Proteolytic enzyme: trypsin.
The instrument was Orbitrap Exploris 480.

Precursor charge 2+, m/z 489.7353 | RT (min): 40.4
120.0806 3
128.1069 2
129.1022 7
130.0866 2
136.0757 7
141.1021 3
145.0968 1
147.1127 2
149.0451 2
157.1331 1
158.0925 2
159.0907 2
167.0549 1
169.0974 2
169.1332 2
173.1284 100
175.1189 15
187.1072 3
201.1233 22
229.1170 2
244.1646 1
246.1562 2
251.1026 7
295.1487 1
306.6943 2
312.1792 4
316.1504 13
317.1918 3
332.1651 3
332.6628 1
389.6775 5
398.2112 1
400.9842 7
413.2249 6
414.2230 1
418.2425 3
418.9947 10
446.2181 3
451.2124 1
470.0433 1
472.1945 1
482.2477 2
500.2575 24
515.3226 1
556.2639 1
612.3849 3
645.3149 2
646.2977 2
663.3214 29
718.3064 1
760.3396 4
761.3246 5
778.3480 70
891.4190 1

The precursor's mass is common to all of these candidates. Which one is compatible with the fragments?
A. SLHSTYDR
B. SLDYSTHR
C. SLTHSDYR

Choice B (SLDYSTHR). Ion matches (b and y): 6 for A, 11 for B and 6 for C.

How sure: 99%
Interpreted peaks:
| m/z | ion |
|---|---|
| 136.0757 | imm(Y) |
| 158.0925 | y1-NH3 |
| 173.1284 | a2 |
| 175.1189 | y1 |
| 201.1233 | b2 |
| 229.1170 | int(LD) |
| 251.1026 | int(YS) |
| 295.1487 | y2-NH3 |
| 312.1792 | y2 |
| 316.1504 | b3 |
| 332.1651 | y5^2+ |
| 389.6775 | y6^2+ |
| 413.2249 | y3 |
| 446.2181 | y7^2+ |
| 482.2477 | y4-H2O |
| 500.2575 | y4 |
| 645.3149 | y5-H2O |
| 646.2977 | y5-NH3 |
| 663.3214 | y5 |
| 760.3396 | y6-H2O |
| 761.3246 | y6-NH3 |
| 778.3480 | y6 |